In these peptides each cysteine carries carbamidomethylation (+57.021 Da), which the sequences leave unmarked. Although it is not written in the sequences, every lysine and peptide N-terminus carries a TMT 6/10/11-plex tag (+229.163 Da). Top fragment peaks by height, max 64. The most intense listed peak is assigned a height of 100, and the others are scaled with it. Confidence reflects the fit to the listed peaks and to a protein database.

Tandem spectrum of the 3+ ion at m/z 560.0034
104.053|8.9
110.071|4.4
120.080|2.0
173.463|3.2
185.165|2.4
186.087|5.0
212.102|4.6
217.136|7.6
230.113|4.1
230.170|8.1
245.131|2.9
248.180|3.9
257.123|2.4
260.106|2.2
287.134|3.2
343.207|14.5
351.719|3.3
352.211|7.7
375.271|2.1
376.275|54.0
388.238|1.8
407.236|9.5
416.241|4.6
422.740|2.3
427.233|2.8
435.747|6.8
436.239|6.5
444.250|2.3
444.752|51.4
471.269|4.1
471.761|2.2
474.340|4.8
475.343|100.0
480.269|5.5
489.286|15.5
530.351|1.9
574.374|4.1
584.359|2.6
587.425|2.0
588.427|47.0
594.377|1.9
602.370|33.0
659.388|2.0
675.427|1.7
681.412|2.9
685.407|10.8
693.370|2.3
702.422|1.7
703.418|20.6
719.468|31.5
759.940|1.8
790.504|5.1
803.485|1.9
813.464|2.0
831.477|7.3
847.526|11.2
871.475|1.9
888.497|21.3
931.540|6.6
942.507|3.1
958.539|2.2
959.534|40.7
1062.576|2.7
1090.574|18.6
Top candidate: TGTLTQGAMIVK
Certainty: 99%
Modifications: only the fixed ones
Calculated mass: 1676.9901 Da
Precursor mass error: -1.0 ppm
Intensity explained: 75%
Backbone bonds with an ion: 10 of 11
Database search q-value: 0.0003
From protein: P-type Na(+) transporter (CTHT_0030720, G0S451)
Residues: 380-391
Protein's organism: Chaetomium thermophilum
Stretches of unproven order: T1-G2
Labelled peaks: 104.053 -> immonium M | 186.087 -> internal-QG | 212.102 -> internal-TQ-H2O | 217.136 -> internal-MI-CO | 230.113 -> internal-TQ | 230.170 -> intact tag | 245.131 -> internal-MI | 257.123 -> internal-QGA | 260.106 -> internal-GAM | 287.134 -> internal-TQG | 376.275 -> y1 | 388.238 -> b2 | 475.343 -> y2 | 489.286 -> b3 | 574.374 -> a4 | 584.359 -> b4-H2O | 588.427 -> y3 | 602.370 -> b4 | 675.427 -> a5 | 685.407 -> b5-H2O | 703.418 -> b5 | 719.468 -> y4 | 790.504 -> y5 | 803.485 -> a6 | 813.464 -> b6-H2O | 831.477 -> b6 | 847.526 -> y6 | 871.475 -> b7-NH3 | 888.497 -> b7 | 931.540 -> a8 | 942.507 -> b8-NH3 | 959.534 -> b8 | 1062.576 -> a9 | 1090.574 -> b9

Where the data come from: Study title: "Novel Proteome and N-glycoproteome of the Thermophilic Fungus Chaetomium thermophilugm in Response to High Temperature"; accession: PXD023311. Sample from Thermochaetoides thermophila. Proteins were subjected to digestion with trypsin. Run on Q Exactive Plus, fragmented with HCD.